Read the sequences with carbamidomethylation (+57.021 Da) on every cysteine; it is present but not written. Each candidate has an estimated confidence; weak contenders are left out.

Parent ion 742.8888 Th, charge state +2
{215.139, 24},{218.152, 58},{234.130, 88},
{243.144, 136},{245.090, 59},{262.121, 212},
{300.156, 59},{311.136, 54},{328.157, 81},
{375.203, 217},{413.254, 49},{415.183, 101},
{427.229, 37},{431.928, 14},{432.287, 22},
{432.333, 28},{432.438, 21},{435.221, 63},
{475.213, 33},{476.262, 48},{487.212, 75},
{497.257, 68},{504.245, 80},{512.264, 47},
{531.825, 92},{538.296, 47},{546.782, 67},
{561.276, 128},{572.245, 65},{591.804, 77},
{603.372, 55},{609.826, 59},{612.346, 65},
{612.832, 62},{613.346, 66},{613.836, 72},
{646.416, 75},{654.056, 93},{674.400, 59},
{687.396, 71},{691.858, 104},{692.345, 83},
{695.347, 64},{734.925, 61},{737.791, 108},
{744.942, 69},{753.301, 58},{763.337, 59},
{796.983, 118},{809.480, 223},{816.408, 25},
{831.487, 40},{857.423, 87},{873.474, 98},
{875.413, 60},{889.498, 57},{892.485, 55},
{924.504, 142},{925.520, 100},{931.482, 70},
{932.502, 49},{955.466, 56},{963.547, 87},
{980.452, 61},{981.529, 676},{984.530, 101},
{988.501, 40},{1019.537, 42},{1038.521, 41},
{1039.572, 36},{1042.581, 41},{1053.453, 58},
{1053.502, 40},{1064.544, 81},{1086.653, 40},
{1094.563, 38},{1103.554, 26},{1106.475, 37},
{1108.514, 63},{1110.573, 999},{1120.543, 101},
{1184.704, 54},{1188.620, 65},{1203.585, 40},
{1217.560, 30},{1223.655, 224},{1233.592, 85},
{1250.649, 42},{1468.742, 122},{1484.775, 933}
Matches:
- NFIEGDYK[hydroxyisobutyryl]TIAK: 90%
PTMs: hydroxyisobutyrylation on K8
Elemental formula: C68H105N15O22
Share of listed intensity explained: 50%
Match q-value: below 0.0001
Source protein: Endophilin-B1 (Sh3glb1, Q9JK48)
Position in protein: 149-160
Neutral mass: 1483.763 Da
Order taken from the database: N1-F2, T9-I10, A11-K12
Labelled peaks: 218.15: y2, 432.29: y4, 646.42: y5, 809.48: y6, 924.50: y7, 981.53: y8, 1110.57: y9, 1223.66: y10, 262.12: b2, 375.20: b3, 504.25: b4, 561.28: b5, 1053.50: b8, 546.78: y9-H2O^2, 245.09: b2-NH3, 487.21: b4-NH3, 1484.78: p, 300.16: IEG internal, 415.18: IEGD internal

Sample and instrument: The sample is from Mus musculus. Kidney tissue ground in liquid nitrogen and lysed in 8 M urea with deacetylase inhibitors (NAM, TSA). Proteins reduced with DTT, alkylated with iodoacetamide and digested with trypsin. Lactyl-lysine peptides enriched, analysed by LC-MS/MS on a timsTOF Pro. Sample conditions: material: kidney. The digesting enzyme was trypsin. The data come from timsTOF Pro. Fragments with a clear isotope pattern were recalculated as singly charged ions.